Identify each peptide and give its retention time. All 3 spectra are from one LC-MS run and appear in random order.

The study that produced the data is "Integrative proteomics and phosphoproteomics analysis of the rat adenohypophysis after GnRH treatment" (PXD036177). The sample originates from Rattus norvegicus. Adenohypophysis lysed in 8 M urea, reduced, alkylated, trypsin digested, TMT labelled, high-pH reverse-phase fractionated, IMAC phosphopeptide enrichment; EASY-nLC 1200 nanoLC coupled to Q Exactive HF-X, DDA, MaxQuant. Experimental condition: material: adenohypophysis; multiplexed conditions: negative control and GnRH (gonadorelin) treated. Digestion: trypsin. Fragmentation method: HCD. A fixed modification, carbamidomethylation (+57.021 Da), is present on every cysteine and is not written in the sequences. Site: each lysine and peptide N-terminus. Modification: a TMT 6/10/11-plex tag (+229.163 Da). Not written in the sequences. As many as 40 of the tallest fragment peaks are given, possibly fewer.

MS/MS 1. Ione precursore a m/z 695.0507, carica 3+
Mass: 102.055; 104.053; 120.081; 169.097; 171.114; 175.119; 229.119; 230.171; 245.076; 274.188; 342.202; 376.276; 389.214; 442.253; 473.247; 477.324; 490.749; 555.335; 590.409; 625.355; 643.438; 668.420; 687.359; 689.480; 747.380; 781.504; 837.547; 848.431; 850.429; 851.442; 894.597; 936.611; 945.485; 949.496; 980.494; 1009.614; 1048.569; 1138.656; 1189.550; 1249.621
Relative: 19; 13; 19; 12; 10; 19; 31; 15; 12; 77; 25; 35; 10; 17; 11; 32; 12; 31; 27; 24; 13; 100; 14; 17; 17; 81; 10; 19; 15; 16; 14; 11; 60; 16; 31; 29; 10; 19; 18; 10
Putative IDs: {"PDLLLLDEPTNMLDVR": "near certain, 99%"}
What each peak is: 175.119 -> y1, 274.188 -> y2, 389.214 -> y3, 747.380 -> y6, 848.431 -> y7, 945.485 -> y8, 473.247 -> y8²⁺, 1189.550 -> y10, 442.253 -> b2, 555.335 -> b3, 668.420 -> b4, 781.504 -> b5, 1009.614 -> b7, 1138.656 -> b8, 229.119 -> int. DL, 245.076 -> int. DE, 342.202 -> int. DLL, 102.055 -> immonium E, 104.053 -> immonium M, 230.171 -> intact tag
Recorded at 53.6 min

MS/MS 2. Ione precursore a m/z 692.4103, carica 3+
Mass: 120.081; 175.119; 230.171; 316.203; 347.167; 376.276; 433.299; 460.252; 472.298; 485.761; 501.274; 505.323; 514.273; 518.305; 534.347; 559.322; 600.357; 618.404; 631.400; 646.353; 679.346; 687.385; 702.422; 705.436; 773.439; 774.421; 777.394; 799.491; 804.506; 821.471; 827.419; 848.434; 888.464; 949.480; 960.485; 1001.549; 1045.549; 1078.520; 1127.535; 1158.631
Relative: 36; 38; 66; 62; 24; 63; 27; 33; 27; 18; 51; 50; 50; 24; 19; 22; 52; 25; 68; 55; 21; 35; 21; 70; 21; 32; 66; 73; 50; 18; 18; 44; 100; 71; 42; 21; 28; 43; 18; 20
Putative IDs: {"IASSNANTGLIVSLEK": "near certain, 99%"}
What each peak is: 376.276 -> y1, 505.323 -> y2, 618.404 -> y3, 705.436 -> y4, 804.506 -> y5, 773.439 -> b6, 1045.549 -> b9, 1158.631 -> b10, 230.171 -> intact tag
Recorded at 46.8 min

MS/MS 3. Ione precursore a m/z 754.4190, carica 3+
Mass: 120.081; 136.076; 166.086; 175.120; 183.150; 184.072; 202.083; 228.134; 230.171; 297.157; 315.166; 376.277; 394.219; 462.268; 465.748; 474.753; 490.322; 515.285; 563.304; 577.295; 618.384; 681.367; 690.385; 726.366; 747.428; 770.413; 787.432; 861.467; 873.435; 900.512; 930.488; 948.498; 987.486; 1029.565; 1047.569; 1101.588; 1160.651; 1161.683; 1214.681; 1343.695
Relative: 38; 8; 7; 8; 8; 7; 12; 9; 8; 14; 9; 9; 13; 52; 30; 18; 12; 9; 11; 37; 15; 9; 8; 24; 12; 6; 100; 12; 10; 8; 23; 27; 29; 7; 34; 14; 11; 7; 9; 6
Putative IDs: {"LFQENSVLNSLPLN(+0.98)SLSR": "near certain, 99%"}
What each peak is: 175.120 -> y1, 462.268 -> y4, 577.295 -> y5, 690.385 -> y6, 787.432 -> y7, 394.219 -> y7²⁺, 900.512 -> y8, 1101.588 -> y10, 1214.681 -> y11, 490.322 -> b2, 618.384 -> b3, 747.428 -> b4, 861.467 -> b5, 948.498 -> b6, 1047.569 -> b7, 1160.651 -> b8, 770.413 -> y7-NH3, 930.488 -> b6-H2O, 1029.565 -> b7-H2O, 184.072 -> int. NS-H2O, 202.083 -> int. NS, 228.134 -> int. LN, 297.157 -> int. LNS-H2O, 315.166 -> int. LNS, 120.081 -> immonium F, 230.171 -> intact tag
Recorded at 51.0 min